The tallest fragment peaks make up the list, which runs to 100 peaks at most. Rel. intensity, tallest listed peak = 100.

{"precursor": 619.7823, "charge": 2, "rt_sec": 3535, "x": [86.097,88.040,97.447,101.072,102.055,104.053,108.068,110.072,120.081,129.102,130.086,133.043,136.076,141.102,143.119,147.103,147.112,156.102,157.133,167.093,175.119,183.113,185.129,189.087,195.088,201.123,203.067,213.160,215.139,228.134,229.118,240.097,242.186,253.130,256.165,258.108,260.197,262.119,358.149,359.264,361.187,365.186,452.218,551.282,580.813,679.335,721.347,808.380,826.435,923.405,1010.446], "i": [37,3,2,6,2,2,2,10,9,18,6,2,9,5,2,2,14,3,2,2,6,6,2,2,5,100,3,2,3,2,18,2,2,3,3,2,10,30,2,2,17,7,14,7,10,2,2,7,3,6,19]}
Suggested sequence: DLSDEQVSSMK [0.99]
Modified residues: none
Precursor error: +0.3 ppm
Bonds covered: 8 of 10
Measured neutral mass: 1237.550 Da
Residues whose order the peaks leave open: D1-L2, S9-M10
Explained peaks: 147.112: y1, 365.186: y3, 452.218: y4, 551.282: y5, 679.335: y6, 808.380: y7, 923.405: y8, 1010.446: y9, 229.118: b2, 129.102: y1-H2O, 130.086: y1-NH3, 88.040: a1, 201.123: a2, 203.067: SD internal, 228.134: QV internal, 240.097: EQ-H2O internal, 258.108: EQ internal, 86.097: imm. L/I, 101.072: imm. Q, 102.055: imm. E, 104.053: imm. M

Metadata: The biological material was derived from Glycine max. Leaf protein extracted with a plant total protein kit after methanol/acetone washes, tryptic digestion, shotgun LC-MS/MS on Orbitrap, Mascot search against soybean RefSeq. Recorded for this sample: material: leaf; setting: growth chamber, vermiculite; time: 28 days after planting. Protein digestion was performed with trypsin. Acquisition instrument: Q Exactive HF.